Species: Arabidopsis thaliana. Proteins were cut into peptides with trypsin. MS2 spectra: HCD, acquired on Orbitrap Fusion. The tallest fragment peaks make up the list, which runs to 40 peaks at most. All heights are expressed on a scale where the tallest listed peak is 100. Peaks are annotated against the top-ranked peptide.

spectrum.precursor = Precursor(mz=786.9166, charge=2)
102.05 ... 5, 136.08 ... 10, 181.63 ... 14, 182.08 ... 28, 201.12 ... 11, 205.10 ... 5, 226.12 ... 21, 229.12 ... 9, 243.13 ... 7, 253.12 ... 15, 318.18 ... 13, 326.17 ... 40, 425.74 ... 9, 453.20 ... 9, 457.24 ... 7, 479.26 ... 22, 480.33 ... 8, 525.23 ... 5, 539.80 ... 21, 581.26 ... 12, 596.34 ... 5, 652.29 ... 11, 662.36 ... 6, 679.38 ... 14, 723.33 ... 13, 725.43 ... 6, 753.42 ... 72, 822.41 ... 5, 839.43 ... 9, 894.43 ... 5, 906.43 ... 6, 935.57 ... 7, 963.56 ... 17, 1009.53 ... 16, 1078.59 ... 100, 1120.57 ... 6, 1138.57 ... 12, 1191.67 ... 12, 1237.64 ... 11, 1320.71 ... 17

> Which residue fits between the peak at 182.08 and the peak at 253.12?
The spacing of 71.04 matches alanine (A), whose residue mass is 71.04.

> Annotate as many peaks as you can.
- 182.08: y1 +Y
- 253.12: y2 +A
- 480.33: b4
- 753.42: b7 +SGE
- 425.74: b8 2+ +P
- 963.56: b9 +L
- 1078.59: b10 +D
- 539.80: b10 2+
- 1191.67: b11 +I
- 596.34: b11 2+
- 1320.71: b12 +E
- 725.43: a7
- 935.57: a9
- 201.12: int(IS)
- 229.12: int(LD)
- 243.13: int(IE)
- 326.17: int(PLD)
- 102.05: immonium E
- 136.08: immonium Y

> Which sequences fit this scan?
RPIISGEPLDIEAY (firm, 99%)

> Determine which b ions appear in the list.
b4, b7, b8, b9, b10, b11 and b12.

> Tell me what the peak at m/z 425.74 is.
You are looking at b8 2+ at m/z 425.74, which corresponds to the first 8 residues (RPIISGEP), charge 2+.

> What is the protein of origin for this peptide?
COP9 signalosome complex subunit 1 (CSN1, P45432), residues 26 to 39.